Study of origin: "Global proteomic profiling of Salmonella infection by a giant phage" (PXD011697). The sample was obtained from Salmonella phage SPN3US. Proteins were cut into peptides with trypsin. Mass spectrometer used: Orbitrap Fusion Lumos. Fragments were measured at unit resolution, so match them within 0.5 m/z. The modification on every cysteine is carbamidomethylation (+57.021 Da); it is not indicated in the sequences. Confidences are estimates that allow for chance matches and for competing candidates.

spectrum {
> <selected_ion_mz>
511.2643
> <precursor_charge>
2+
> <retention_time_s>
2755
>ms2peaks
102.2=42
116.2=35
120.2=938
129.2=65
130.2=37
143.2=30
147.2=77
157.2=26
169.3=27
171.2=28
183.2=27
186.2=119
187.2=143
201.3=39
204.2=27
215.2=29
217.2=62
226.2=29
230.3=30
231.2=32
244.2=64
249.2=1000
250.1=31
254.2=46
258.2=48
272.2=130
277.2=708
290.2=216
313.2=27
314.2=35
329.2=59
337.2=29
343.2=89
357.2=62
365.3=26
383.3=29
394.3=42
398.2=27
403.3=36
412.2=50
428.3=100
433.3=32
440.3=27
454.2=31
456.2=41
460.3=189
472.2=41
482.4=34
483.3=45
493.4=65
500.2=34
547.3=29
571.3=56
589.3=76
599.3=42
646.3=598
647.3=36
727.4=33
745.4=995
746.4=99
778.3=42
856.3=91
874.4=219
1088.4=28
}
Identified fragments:
  147.2 y1
  290.2 y2
  403.3 y3
  460.3 y4
  589.3 y5
  646.3 y6
  745.4 y7
  874.4 y8
  277.2 b2
  433.3 b4
  129.2 y1-H2O
  272.2 y2-H2O
  571.3 y5-H2O
  727.4 y7-H2O
  249.2 a2
  647.3 y6+i
  746.4 y7+i
Rank 1: FEVGEGIE(+14.02)K (high)
Calculated monoisotopic mass: 1020.5128 Da
Neutral mass: 1020.514 Da
Residues the ladder does not order: none